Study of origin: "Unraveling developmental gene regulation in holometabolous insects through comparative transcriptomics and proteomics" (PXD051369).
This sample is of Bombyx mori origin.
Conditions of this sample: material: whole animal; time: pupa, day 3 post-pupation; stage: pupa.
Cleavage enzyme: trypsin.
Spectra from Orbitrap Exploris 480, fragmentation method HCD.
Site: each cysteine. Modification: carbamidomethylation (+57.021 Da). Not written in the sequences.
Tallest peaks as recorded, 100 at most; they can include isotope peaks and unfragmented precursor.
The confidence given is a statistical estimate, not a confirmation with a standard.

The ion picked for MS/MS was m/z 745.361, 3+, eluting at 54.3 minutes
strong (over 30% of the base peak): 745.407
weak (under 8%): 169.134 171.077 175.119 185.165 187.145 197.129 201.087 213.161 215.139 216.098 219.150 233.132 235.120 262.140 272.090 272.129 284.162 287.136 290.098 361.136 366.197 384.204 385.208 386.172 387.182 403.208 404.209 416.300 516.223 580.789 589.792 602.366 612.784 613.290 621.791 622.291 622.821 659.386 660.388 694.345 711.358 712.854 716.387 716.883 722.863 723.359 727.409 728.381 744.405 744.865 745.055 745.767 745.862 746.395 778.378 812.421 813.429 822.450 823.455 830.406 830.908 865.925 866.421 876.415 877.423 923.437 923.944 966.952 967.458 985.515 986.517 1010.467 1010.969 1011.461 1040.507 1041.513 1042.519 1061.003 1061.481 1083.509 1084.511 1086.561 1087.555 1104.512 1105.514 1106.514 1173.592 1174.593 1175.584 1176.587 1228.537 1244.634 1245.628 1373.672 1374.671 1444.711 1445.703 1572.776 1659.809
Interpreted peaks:
- a2, 187.145
- y7, 822.450
- y11, 1244.634
- y6, 659.386
- y10, 1173.592
- b2, 215.139
- y13, 1444.711
- y12, 1373.672
- y19++, 1010.467
- y8, 985.515
- b2-H2O, 197.129
- y9, 1086.561
- y19++ 13C, 1010.969
- y10 13C, 1174.593
- y11 13C, 1245.628
- y13 13C, 1445.703
- y15++, 830.406
- y12 13C, 1374.671
- y9 13C, 1087.555
- y7 13C, 823.455
- y15++ 13C, 830.908
- SSD internal, 290.098
- y18++, 966.952
- y16++, 865.925
- SQ internal, 216.098
- y8 13C, 986.517
- y20++, 1061.003
- b11, 1061.481
- y17++, 923.437
- y13++, 722.863
- b3-H2O, 284.162
- y6 13C, 660.388
- y15, 1659.809
- y3, 416.300
- SSD-H2O internal, 272.090
- y17++ 13C, 923.944
- y13++ 13C, 723.359
- y18++ 13C, 967.458
- SSDA internal, 361.136
- ASQ internal, 287.136
- y14, 1572.776
- y16++ 13C, 866.421
- y14-NH3++, 778.378
- y5, 602.366
- y11++, 622.821
- AE internal, 201.087
Assignment: LTSSDASQAEASTYYGGELRK
Confidence: 99%
Not ruled out: none in contention
Modified residues: none
Molecular formula: C94H148N26O37
Monoisotopic mass: 2233.0499 Da
Intensity explained: 22%
Species: Bombyx mori
Observed mass: 2233.061 Da